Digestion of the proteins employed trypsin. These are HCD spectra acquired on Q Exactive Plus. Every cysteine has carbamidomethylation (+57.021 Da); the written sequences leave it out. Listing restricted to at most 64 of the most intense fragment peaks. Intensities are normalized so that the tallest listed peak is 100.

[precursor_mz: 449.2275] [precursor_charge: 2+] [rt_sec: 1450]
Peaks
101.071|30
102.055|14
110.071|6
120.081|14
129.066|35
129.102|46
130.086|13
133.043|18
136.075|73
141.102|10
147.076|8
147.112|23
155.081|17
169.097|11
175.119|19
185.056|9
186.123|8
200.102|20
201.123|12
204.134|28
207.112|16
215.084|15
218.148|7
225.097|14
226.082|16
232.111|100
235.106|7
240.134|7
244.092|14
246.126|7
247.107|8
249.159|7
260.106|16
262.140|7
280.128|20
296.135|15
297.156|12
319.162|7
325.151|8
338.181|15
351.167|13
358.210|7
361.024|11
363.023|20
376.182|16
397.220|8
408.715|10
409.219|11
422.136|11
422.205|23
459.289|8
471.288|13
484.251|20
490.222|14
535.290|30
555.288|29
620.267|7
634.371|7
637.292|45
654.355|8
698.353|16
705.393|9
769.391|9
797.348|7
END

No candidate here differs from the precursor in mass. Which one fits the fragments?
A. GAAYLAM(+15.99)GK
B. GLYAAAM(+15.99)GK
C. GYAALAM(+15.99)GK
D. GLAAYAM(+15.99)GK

A. The matched b and y ions number 9 for A, 4 for B, 5 for C and 4 for D.

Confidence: 99%
Peaks accounted for:
m/z 147.112: y1 +K
m/z 204.134: y2 +G
m/z 351.167: y3 +M(+15.99)
m/z 422.205: y4 +A
m/z 535.290: y5 +L
m/z 698.353: y6 +Y
m/z 769.391: y7 +A
m/z 129.066: b2 +GA
m/z 200.102: b3 +A
m/z 129.102: y1-H2O
m/z 130.086: y1-NH3
m/z 186.123: y2-H2O
m/z 358.210: y4-CH4SO
m/z 471.288: y5-CH4SO
m/z 705.393: y7-CH4SO
m/z 101.071: a2
m/z 136.075: imm Y